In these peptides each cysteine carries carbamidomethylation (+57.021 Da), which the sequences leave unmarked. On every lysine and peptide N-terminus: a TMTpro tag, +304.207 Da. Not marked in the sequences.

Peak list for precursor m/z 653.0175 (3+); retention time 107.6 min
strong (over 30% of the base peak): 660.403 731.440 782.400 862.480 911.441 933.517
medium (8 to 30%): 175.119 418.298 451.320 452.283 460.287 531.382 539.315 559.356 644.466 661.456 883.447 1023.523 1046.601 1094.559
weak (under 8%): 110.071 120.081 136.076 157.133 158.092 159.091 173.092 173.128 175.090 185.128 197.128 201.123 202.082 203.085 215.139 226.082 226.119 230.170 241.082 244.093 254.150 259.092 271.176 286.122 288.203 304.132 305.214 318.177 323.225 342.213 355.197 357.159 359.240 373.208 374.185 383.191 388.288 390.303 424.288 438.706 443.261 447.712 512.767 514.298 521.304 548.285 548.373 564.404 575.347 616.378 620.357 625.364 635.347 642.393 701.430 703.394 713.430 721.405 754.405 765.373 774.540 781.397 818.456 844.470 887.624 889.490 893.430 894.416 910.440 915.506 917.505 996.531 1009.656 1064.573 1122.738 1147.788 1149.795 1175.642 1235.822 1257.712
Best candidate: FSNEEIAMATVTALR
Confidence: high, 99%
Modified residues: only the fixed ones
Precursor error: -0.2 ppm
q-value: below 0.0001
Measured neutral mass: 1956.031 Da
Stretches of unproven order: N3-E4
Peaks accounted for: 120.08 [immonium F] | 157.13 [int IA-CO] | 158.09 [y1-NH3] | 173.09 [int AT] | 173.13 [int TV-CO] | 175.09 [int AM-CO] | 175.12 [y1] | 185.13 [int IA] | 201.12 [int TV] | 202.08 [int SN] | 203.09 [int AM] | 226.08 [int NE-H2O] | 241.08 [int EE-H2O] | 244.09 [int NE] | 259.09 [int EE] | 271.18 [y2-NH3] | 286.12 [int MAT-H2O] | 288.20 [y2] | 304.13 [int MAT] | 305.21 [cleaved tag] | 342.21 [y3-NH3] | 359.24 [y3] | 373.21 [int ATVT] | 424.29 [a1] | 443.26 [y4-NH3] | 452.28 [b1] | 460.29 [y4] | 521.30 [b2-H2O] | 539.32 [b2] | 559.36 [y5] | 625.36 [a3] | 635.35 [b3-H2O] | 642.39 [y6-H2O] | 660.40 [y6] | 713.43 [y7-H2O] | 731.44 [y7] | 754.41 [a4] | 765.37 [b4-NH3] | 782.40 [b4] | 844.47 [y8-H2O] | 862.48 [y8] | 883.45 [a5] | 893.43 [b5-H2O] | 894.42 [b5-NH3] | 911.44 [b5] | 915.51 [y9-H2O] | 933.52 [y9] | 1046.60 [y10] | 1175.64 [y11]

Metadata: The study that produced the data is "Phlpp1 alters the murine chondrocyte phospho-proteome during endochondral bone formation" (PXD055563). This sample is of Mus musculus origin. Conditions of this sample: material: chondrocytes; extract: total protein (unenriched); fraction: 06. Digestion of the proteins employed trypsin. Instrument of acquisition: Orbitrap Fusion Lumos.